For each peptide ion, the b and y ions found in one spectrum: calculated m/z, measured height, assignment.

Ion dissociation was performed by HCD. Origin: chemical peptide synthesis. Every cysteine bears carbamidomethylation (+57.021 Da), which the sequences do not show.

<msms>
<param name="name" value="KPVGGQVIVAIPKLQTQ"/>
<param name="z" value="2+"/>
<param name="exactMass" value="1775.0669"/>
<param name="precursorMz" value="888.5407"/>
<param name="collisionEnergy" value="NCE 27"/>
<productMz>147.076 226.155 248.124 325.223 376.183 382.245 439.266 439.777 475.295 489.267 531.837 567.325 617.362 644.411 666.393 700.953 714.414 764.982 779.477 815.506 824.493 827.499 878.546 898.536 949.583 997.604 1062.667 1110.688 1159.720 1209.757 1287.815 1337.815 1394.837 1400.899 1451.858 1528.957 1550.927 1647.979</productMz>
<ab>5.2 18.9 9.8 8.0 8.6 2.4 1.2 1.3 2.7 6.9 1.3 6.6 3.3 1.6 14.0 16.1 86.1 25.1 17.5 14.6 12.2 11.0 21.3 12.9 23.9 9.9 100.0 9.1 1.1 3.8 4.9 1.1 1.3 8.1 5.6 1.0 2.8 1.6</ab>
<label>"y1" "b2" "y2" "b3" "y3" "b4" "b5" "b9 2+" "b10 2+" "y4" "b11 2+" "b6" "y5" "b13 2+" "b7" "b14 2+" "y6" "b15 2+" "b8" "b16 2+" "y16 2+" "y7" "b9" "y8" "b10" "y9" "b11" "y10" "b12" "y11" "b13" "y12" "y13" "b14" "y14" "b15" "y15" "y16"</label>
</msms>

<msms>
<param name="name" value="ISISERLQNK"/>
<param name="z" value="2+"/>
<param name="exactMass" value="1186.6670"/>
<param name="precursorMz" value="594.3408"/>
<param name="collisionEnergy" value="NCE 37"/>
<productMz>147.113 201.123 261.156 329.703 389.214 394.225 401.239 437.741 494.283 502.298 537.799 658.399 686.383 787.442 799.467 874.474 927.526 987.558 1041.569 1074.590</productMz>
<ab>13.8 42.6 19.2 1.3 3.3 0.7 1.3 10.2 18.8 4.4 41.5 13.2 12.9 15.1 4.1 100.0 12.9 48.6 9.2 83.4</ab>
<label>"y1" "b2" "y2" "y5 2+" "y3" "y6 2+" "b4" "y7 2+" "y8 2+" "y4" "y9 2+" "y5" "b6" "y6" "b7" "y7" "b8" "y8" "b9" "y9"</label>
</msms>

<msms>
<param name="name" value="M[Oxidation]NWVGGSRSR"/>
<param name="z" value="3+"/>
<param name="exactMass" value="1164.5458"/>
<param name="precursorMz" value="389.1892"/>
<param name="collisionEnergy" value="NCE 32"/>
<productMz>175.119 262.086 262.151 281.656 310.167 359.701 448.165 452.741 509.762 562.306 619.327 718.395</productMz>
<ab>18.3 5.7 6.2 3.0 65.2 100.0 2.3 37.0 18.2 5.3 12.9 5.4</ab>
<label>"y1" "b2" "y2" "y5 2+" "y6 2+" "y7 2+" "b3" "y8 2+" "y9 2+" "y5" "y6" "y7"</label>
</msms>

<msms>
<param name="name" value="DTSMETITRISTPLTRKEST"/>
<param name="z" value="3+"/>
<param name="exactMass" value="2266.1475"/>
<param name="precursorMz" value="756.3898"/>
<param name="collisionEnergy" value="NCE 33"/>
<productMz>104.052 120.066 217.082 304.114 466.264 516.788 518.242 620.336 694.896 721.384 745.420 801.962 834.468 852.486 902.467 917.007 931.521 982.528 1026.044 1032.568</productMz>
<ab>6.4 15.5 61.1 15.1 20.8 5.8 5.7 40.5 9.0 6.2 19.3 25.6 10.4 89.4 6.1 100.0 33.7 44.4 83.1 9.1</ab>
<label>"immonium M" "y1" "b2" "b3" "y8 2+" "y9 2+" "b9 2+" "y5" "y12 2+" "y6" "y13 2+" "y14 2+" "y7" "y15 2+" "b16 2+" "y16 2+" "y8" "y17 2+" "y18 2+" "y9"</label>
</msms>

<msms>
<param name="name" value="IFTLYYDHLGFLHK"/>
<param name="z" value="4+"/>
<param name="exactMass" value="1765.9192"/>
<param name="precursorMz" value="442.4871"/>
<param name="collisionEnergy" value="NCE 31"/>
<productMz>147.113 201.120 261.160 284.172 284.501 362.207 397.256 426.248 483.761 544.324 565.293 601.346 646.825 703.367 714.430 753.891 851.489 966.516 1129.579 1223.609 1292.642</productMz>
<ab>30.5 1.4 52.8 49.3 1.3 41.8 14.0 41.9 38.5 5.4 75.3 71.2 100.0 31.8 42.0 11.6 23.9 24.6 12.2 1.5 3.8</ab>
<label>"y1" "y5 3+" "b2" "y2" "y7 3+" "b3" "y3" "y7 2+" "y8 2+" "y4" "y9 2+" "y5" "y10 2+" "y11 2+" "y6" "y12 2+" "y7" "y8" "y9" "b10" "y10"</label>
</msms>

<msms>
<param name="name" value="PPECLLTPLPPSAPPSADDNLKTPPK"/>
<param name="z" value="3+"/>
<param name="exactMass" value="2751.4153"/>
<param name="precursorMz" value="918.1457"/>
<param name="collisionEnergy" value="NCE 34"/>
<productMz>147.113 171.113 195.113 244.166 324.155 341.218 342.226 442.266 484.186 570.361 597.270 641.836 690.362 710.354 797.488 811.402 817.923 866.449 908.455 912.515 1021.539 1098.579 1185.611 1282.664 1373.713 1379.717 1634.838</productMz>
<ab>11.8 14.4 6.3 24.2 9.4 100.0 13.5 16.9 7.8 4.8 16.1 20.6 76.2 39.0 6.5 59.6 5.2 49.4 8.2 8.1 53.0 4.3 8.2 25.6 8.9 31.0 6.9</ab>
<label>"y1" "y3 2+" "b2" "y2" "b3" "y3" "y6 2+" "y4" "b4" "y5" "b5" "y12 2+" "y13 2+" "b6" "y7" "b7" "y16 2+" "y17 2+" "b8" "y8" "b9" "y10" "y11" "y12" "b13" "y13" "y16"</label>
</msms>

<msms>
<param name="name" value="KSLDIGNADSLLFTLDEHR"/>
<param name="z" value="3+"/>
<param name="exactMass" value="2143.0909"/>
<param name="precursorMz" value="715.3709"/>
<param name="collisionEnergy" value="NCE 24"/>
<productMz>175.119 216.134 312.178 385.693 441.220 444.245 459.227 501.249 515.769 556.247 557.329 557.791 572.311 614.333 615.828 669.331 687.867 728.394 738.391 770.379 794.392 799.431 850.934 914.458 917.448 964.989 1001.490 1008.505 1030.532 1114.574 1227.658</productMz>
<ab>13.5 4.7 8.9 21.3 13.8 8.3 39.1 15.7 28.7 33.7 14.0 16.0 7.2 20.4 7.6 45.8 23.1 6.7 14.2 91.0 22.8 7.4 13.5 14.5 100.0 9.9 33.5 24.0 33.0 52.4 29.8</ab>
<label>"y1" "b2" "y2" "y6 2+" "y3" "b4" "y7 2+" "b10 2+" "y8 2+" "y4" "b5" "b11 2+" "y9 2+" "b12 2+" "y10 2+" "y5" "b13 2+" "b7" "b14 2+" "y6" "y14 2+" "b8" "y15 2+" "b9" "y7" "y17 2+" "b10" "y18 2+" "y8" "b11" "b12"</label>
</msms>

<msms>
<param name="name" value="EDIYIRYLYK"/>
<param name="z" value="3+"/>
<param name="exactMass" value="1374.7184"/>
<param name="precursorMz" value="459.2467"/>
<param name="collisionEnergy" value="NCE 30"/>
<productMz>147.113 245.077 310.176 371.716 423.260 428.258 509.790 566.332 586.324 623.845 742.425 855.509 1018.572</productMz>
<ab>20.5 3.2 14.4 14.4 2.5 36.9 100.0 15.8 2.5 6.8 3.9 4.5 4.2</ab>
<label>"y1" "b2" "y2" "y5 2+" "y3" "y6 2+" "y7 2+" "y8 2+" "y4" "y9 2+" "y5" "y6" "y7"</label>
</msms>

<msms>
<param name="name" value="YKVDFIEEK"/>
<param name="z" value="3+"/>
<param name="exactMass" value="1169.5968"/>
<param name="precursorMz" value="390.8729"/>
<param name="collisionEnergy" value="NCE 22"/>
<productMz>147.113 203.103 253.634 259.645 276.155 292.166 327.168 333.179 383.710 390.692 405.198 440.227 448.232 504.274 506.261 518.282 653.329 665.350 766.413 780.377 879.446 895.456</productMz>
<ab>22.6 1.7 13.7 21.6 28.1 10.0 11.8 6.3 1.7 1.3 100.0 2.5 0.6 28.9 24.0 66.0 91.4 11.1 5.0 3.6 1.9 0.9</ab>
<label>"y1" "y3 2+" "b4 2+" "y4 2+" "y2" "b2" "b5 2+" "y5 2+" "b6 2+" "y6 2+" "y3" "y7 2+" "b7 2+" "y8 2+" "b4" "y4" "b5" "y5" "b6" "y6" "y7" "b7"</label>
</msms>

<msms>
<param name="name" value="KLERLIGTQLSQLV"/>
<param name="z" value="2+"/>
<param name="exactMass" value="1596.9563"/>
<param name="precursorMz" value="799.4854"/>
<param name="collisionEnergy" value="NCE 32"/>
<productMz>118.086 231.170 242.186 359.229 446.261 456.287 520.317 527.330 559.345 576.859 620.375 640.414 684.404 740.946 753.498 810.520 911.567 1039.626 1152.710 1239.742 1356.785 1367.801 1469.869</productMz>
<ab>11.6 35.4 3.5 7.3 4.5 5.2 63.4 10.4 4.5 59.5 53.7 13.7 100.0 39.6 49.1 10.7 15.6 40.5 42.7 28.6 4.9 21.9 4.8</ab>
<label>"y1" "y2" "b2" "y3" "y4" "b8 2+" "b9 2+" "b4" "y5" "b10 2+" "b11 2+" "b5" "b12 2+" "b13 2+" "b6" "b7" "b8" "b9" "b10" "b11" "y12" "b12" "y13"</label>
</msms>

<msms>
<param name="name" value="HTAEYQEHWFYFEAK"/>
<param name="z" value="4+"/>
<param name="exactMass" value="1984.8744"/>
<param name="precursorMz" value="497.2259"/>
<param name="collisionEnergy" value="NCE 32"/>
<productMz>147.113 218.150 239.114 247.634 310.151 347.193 439.194 494.261 498.712 564.269 591.752 602.257 657.324 665.286 692.820 774.351 804.393 859.358 990.472 996.417</productMz>
<ab>43.7 79.6 59.7 13.0 38.5 24.1 100.0 78.0 32.7 18.7 29.7 20.9 41.0 32.3 8.2 10.0 26.1 15.3 34.8 12.2</ab>
<label>"y1" "y2" "b2" "y4 2+" "b3" "y3" "b4" "y4" "b8 2+" "y8 2+" "b9 2+" "b5" "y5" "b10 2+" "y10 2+" "y11 2+" "y6" "b7" "y7" "b8"</label>
</msms>

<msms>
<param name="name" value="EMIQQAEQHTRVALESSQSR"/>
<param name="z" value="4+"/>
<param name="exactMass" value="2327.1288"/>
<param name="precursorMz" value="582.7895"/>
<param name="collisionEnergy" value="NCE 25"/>
<productMz>175.119 261.090 262.151 282.640 390.210 477.242 500.262 543.276 564.274 566.955 609.642 617.331 646.983 652.328 685.860 690.023 693.316 733.703 749.890 806.400 814.411 849.930 913.959</productMz>
<ab>3.6 13.5 4.2 2.2 4.2 6.5 3.0 12.8 18.2 38.5 53.7 9.3 100.0 51.9 8.9 61.0 8.8 6.4 4.6 4.3 4.4 10.7 12.8</ab>
<label>"y1" "b2" "y2" "y5 2+" "y3" "y4" "y13 3+" "y14 3+" "y5" "y15 3+" "y16 3+" "y11 2+" "b17 3+" "y17 3+" "y12 2+" "y18 3+" "y6" "y19 3+" "y13 2+" "y7" "y14 2+" "y15 2+" "y16 2+"</label>
</msms>

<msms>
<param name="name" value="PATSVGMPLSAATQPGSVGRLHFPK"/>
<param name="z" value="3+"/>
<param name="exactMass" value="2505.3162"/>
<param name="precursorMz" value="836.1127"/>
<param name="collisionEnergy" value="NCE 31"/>
<productMz>147.113 169.097 244.166 270.145 357.177 391.234 456.245 513.267 597.841 644.307 661.870 712.394 747.912 783.431 826.947 854.500 883.489 932.015 997.536 1012.513 1026.046 1075.581 1083.550 1119.097 1169.620 1194.674 1205.139 1322.733 1423.781 1494.818 1652.887</productMz>
<ab>15.8 68.3 72.9 69.7 29.1 28.0 11.4 15.8 36.5 22.4 5.2 4.5 3.9 5.9 19.8 11.4 4.5 100.0 19.2 4.4 62.2 20.6 8.2 17.6 20.4 80.6 5.3 13.0 13.3 7.0 4.7</ab>
<label>"y1" "b2" "y2" "b3" "b4" "y3" "b5" "b6" "y11 2+" "b7" "y12 2+" "y13 2+" "y14 2+" "y15 2+" "y16 2+" "y7" "y17 2+" "y18 2+" "y19 2+" "b11" "y20 2+" "y21 2+" "b12" "y22 2+" "y23 2+" "y11" "y24 2+" "y12" "y13" "y14" "y16"</label>
</msms>

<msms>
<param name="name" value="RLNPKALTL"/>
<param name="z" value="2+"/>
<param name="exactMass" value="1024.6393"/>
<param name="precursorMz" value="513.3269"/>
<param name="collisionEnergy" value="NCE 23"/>
<productMz>132.102 233.150 270.192 305.195 340.714 346.234 384.235 397.256 417.271 447.780 481.288 609.383 642.419 680.420 793.504</productMz>
<ab>3.0 62.7 4.1 3.1 10.0 10.3 38.9 65.1 5.8 100.0 2.7 38.9 8.7 34.4 56.9</ab>
<label>"y1" "y2" "b2" "b5 2+" "b6 2+" "y3" "b3" "b7 2+" "y4" "b8 2+" "b4" "b5" "y6" "b6" "b7"</label>
</msms>